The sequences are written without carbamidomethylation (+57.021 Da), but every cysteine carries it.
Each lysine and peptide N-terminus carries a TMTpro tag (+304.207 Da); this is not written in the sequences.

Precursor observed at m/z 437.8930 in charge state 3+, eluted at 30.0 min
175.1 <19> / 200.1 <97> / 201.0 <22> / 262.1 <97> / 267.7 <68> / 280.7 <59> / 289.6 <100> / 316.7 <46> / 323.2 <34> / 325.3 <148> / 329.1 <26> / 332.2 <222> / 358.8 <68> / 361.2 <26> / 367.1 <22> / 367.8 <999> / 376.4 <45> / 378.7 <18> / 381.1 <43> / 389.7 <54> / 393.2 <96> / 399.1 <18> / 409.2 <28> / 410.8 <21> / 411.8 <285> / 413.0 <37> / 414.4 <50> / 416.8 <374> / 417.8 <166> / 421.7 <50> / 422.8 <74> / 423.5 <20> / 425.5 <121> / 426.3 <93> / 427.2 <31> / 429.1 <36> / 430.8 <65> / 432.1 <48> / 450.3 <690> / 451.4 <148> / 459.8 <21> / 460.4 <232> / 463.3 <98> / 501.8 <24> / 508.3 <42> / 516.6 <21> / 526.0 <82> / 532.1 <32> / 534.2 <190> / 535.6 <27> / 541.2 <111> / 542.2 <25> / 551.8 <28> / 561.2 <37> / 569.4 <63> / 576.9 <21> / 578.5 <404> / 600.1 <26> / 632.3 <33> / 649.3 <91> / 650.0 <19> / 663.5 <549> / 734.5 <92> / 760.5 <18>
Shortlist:
#1 SAAEAQGMSR [0.99]
Mods: only the fixed ones
Intensity explained: 64%
Backbone bonds with an ion: 7 of 9
From protein: Complexin-3 (Cplx3, Q8R1B5)
Assignments: [(262.1, "y(2)+"), (289.6, "y(5)++"), (325.3, "y(6)++"), (332.2, "b(4)++"), (367.8, "b(5)++"), (389.7, "y(7)++"), (393.2, "y(3)+"), (425.5, "y(8)++"), (450.3, "y(4)+"), (451.4, "y(4)+ 13C"), (460.4, "b(7)++"), (463.3, "b(2)+"), (526.0, "b(8)++"), (534.2, "b(3)+"), (578.5, "y(5)+"), (649.3, "y(6)+"), (663.5, "b(4)+"), (734.5, "b(5)+")]

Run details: The analysed material came from Mus musculus. Recorded for this sample: material: retina; mixed conditions: nine mouse strains at 4, 12 and 18 months, both sexes, plus pooled carrier channel. The digesting enzyme was trypsin. Measured on Orbitrap Eclipse (CID). Fragment m/z values are accurate only to about 0.5.